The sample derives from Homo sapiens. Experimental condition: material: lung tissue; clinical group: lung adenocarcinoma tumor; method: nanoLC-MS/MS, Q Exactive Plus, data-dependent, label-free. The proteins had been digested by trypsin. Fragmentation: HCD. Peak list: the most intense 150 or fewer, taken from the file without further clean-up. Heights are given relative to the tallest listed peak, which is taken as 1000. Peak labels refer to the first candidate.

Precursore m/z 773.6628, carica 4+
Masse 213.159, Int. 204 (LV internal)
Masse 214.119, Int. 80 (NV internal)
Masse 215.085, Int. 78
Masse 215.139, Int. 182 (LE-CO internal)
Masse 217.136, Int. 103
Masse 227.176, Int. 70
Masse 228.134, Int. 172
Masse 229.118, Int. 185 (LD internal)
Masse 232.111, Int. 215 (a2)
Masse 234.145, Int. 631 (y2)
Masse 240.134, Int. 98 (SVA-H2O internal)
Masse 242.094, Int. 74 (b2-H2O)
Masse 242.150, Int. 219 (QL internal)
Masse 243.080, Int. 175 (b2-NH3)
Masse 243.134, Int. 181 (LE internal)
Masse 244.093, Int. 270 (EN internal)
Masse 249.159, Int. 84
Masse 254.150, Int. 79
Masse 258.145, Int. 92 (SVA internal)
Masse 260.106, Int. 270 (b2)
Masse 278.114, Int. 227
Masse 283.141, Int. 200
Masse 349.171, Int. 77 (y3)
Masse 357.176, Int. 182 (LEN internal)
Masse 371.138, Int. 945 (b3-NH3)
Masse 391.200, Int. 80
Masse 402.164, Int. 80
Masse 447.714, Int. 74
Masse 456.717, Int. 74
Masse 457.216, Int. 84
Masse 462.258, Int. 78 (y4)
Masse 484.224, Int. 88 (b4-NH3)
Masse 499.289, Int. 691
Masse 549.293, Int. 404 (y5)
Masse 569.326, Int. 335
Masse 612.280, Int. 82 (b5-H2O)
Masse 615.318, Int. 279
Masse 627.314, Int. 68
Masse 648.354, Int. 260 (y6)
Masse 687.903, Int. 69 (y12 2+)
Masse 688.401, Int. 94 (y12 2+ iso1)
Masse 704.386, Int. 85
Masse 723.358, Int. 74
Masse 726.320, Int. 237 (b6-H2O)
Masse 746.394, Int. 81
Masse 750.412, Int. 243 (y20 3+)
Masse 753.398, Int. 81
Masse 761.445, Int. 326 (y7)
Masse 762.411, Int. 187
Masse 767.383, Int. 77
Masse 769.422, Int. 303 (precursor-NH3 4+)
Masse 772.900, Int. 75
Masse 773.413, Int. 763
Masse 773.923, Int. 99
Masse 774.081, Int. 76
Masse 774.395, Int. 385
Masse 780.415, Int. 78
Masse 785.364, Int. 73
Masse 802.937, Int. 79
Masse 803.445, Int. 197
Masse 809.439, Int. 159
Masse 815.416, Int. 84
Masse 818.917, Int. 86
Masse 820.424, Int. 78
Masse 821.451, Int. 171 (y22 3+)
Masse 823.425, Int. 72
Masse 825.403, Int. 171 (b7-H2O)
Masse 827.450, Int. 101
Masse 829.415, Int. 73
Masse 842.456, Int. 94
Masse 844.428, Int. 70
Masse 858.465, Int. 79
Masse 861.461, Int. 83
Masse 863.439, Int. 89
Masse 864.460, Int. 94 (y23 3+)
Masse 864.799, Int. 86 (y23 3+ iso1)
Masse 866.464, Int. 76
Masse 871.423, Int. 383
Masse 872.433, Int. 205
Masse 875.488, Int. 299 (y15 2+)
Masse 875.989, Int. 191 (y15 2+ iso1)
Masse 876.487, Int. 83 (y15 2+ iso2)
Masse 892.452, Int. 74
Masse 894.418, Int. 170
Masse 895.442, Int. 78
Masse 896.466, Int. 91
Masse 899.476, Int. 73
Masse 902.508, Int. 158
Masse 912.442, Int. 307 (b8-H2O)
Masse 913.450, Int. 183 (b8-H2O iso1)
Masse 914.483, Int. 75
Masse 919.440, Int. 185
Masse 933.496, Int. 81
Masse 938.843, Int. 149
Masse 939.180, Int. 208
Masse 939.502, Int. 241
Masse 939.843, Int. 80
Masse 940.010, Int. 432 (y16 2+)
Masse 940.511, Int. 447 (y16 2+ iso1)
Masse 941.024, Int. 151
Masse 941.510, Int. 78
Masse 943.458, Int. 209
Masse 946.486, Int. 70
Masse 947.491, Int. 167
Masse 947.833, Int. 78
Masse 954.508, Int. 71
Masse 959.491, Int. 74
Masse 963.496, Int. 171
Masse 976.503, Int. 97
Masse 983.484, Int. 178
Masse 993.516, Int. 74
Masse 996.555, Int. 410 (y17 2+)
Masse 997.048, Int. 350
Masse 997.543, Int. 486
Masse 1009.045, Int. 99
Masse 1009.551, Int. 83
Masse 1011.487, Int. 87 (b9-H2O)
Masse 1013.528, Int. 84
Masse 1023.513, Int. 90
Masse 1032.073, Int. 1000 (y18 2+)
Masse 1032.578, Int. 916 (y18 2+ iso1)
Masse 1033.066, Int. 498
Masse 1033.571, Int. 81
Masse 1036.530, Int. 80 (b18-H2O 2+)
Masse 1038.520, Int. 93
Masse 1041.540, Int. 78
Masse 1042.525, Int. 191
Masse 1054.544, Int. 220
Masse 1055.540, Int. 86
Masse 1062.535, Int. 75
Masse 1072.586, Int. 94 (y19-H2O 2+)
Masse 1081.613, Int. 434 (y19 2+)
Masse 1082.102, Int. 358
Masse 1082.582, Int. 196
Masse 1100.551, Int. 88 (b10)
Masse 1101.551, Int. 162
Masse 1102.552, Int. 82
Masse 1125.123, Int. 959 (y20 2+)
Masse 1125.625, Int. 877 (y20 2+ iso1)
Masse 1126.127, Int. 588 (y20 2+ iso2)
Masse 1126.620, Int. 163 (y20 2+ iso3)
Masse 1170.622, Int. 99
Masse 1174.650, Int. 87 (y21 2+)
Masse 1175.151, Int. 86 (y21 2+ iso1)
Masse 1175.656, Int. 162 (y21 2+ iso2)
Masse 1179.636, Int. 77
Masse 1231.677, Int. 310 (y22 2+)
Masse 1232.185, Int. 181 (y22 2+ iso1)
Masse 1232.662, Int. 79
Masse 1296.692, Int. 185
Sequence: QMQLENVSVALEFLDRESIKLVSIDSK, 99%
Molecular formula: C135H227N35O45S; Measured neutral mass: 3090.622 Da; Order not fixed by the main ion series: Q1-M2, Q3-L4, F13-D15, R16-K20, S26-K27